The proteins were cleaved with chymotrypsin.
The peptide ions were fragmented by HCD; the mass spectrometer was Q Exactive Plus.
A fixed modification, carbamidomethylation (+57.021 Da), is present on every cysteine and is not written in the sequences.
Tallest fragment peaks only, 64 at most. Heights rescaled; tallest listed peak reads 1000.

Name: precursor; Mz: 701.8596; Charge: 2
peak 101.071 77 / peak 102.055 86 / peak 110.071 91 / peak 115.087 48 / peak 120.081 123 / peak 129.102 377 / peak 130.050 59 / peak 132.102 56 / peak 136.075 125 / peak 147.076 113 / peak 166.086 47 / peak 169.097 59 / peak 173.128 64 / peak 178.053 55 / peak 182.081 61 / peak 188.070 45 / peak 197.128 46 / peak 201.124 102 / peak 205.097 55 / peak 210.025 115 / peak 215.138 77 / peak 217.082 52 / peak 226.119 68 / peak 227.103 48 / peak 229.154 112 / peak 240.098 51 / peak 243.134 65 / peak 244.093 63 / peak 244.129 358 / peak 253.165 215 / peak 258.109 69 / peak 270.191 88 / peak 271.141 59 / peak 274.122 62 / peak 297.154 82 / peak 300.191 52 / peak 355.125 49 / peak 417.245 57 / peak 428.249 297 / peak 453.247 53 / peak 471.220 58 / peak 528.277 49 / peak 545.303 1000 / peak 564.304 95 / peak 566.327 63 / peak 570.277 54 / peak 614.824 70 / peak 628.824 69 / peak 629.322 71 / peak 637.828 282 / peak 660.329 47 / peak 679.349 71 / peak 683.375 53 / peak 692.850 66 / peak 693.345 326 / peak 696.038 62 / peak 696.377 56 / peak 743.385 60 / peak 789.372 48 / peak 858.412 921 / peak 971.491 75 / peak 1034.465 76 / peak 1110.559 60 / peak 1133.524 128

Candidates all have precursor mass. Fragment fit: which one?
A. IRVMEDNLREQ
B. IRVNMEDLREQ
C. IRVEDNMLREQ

B

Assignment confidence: 0.99
Assignments:
- 101.071: imm. Q
- 102.055: imm. E
- 130.050: y1-NH3
- 147.076: y1
- 253.165: b2-NH3
- 258.109: y2-H2O
- 270.191: b2
- 528.277: y4-NH3
- 545.303: y4
- 564.304: b9++
- 628.824: b10++
- 629.322: b10++ iso1
- 660.329: y5
- 692.850: p-H2O++
- 693.345: p-NH3++
- 743.385: b6
- 789.372: y6
- 858.412: b7
- 971.491: b8
- 1133.524: y9